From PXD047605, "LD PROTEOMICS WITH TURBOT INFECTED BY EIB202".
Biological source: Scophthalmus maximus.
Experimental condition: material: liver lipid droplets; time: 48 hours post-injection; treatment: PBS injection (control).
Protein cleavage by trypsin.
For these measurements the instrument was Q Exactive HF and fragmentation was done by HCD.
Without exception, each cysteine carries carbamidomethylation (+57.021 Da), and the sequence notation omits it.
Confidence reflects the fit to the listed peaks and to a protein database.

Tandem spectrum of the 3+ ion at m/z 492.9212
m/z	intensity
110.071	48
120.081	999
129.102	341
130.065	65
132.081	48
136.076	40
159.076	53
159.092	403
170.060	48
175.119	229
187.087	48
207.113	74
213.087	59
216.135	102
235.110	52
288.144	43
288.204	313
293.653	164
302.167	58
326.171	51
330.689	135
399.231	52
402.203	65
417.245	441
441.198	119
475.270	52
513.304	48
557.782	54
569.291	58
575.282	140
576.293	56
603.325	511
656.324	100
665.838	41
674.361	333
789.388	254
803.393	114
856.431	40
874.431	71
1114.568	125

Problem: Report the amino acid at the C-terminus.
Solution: R (arginine).

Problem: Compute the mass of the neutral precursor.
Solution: Neutral mass = 3 × (m/z − 1.00728) = 1475.742 Da.

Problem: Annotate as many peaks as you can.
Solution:
y1 +R: 175.119
y2 +L: 288.204
y3 +E: 417.245
y4 +W: 603.325
y4^2+: 302.167
y5 +A: 674.361
y6 +D: 789.388
y9^2+ +PDI: 557.782
b2 +FS: 235.110
b5 +KPD: 575.282
b5^2+: 288.144
b7 +ID: 803.393
b7^2+: 402.203
b8 +A: 874.431
y3-18: 399.231
y4-17^2+: 293.653
a2: 207.113
int. PD: 213.087
int. SK: 216.135
int. PDI: 326.171
int. PDID: 441.198
F immonium: 120.081
W immonium: 159.092

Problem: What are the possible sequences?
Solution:
- FSKPDIDAWELR (high)

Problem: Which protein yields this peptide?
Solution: Poly [ADP-ribose] polymerase (SMAX5B_010083, A0A2U9BXQ4), residues 816 to 827 (shared; other genes: 3).

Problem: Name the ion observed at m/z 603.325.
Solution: The signal at m/z 603.325 corresponds to y4, namely the last 4 residues (WELR), charge 1+.